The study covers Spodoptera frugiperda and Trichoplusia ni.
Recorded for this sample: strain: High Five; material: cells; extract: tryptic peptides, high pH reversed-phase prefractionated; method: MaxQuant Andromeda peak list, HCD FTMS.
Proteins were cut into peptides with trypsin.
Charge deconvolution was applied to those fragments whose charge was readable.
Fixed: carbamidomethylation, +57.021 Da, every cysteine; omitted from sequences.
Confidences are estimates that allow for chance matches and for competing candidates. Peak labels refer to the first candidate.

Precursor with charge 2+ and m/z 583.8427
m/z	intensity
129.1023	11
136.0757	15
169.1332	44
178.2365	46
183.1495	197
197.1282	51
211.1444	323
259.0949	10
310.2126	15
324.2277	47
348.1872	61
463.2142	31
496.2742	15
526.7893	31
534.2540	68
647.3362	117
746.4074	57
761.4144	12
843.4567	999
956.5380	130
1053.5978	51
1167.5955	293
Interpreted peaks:
843.4567: y7
956.5380: y8
1053.5978: y9
211.1444: b2
324.2277: b3
129.1023: y1-18
183.1495: a2
What it could be:
#1 LPLKPDINEK [0.75]
#2 LPLPKDINEK [0.15]
The peaks leave doubt about the order of one residue pair.